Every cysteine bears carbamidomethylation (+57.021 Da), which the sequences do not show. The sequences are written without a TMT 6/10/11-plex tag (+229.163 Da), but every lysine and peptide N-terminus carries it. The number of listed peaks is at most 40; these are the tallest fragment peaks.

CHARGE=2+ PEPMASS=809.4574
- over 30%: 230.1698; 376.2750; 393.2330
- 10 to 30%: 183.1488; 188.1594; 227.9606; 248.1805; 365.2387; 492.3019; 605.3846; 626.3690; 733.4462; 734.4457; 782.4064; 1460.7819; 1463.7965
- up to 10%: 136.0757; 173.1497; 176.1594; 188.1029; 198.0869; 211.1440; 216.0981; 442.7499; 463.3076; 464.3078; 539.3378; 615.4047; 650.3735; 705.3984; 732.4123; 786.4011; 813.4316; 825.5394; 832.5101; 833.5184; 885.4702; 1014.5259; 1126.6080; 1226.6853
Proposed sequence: YVLQVCSYK
Estimated probability: 0.99
Modified residues: only the fixed ones | Molecular formula: C69[13C]8H122N14[15N]2O19S | Precursor mass error: +0.0 ppm | Matched intensity: 58% | Bonds covered: 8 of 8 | Precursor neutral mass: 1616.900 Da | Order taken from the database: none
Identified fragments: [(376.2750, "y1"), (539.3378, "y2"), (626.3690, "y3"), (786.4011, "y4"), (885.4702, "y5"), (1126.6080, "y7"), (393.2330, "b1"), (492.3019, "b2"), (605.3846, "b3"), (733.4462, "b4"), (832.5101, "b5"), (365.2387, "a1"), (464.3078, "a2"), (136.0757, "immonium Y"), (230.1698, "whole tag")]

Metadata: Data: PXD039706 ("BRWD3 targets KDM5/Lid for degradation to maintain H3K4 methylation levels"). The sample was taken from Drosophila melanogaster. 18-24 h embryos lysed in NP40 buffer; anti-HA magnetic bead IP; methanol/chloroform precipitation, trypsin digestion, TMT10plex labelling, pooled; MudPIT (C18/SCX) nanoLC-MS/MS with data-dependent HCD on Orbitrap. Sample conditions: material: embryos; time: 18-24 h after egg laying; extract: anti-HA immunoprecipitation; mixed conditions: BRWD3-HA IP and Oregon-R control IP, 3 replicates each. The protease here was trypsin. Instrument used: Orbitrap Fusion. Fragmentation used: HCD.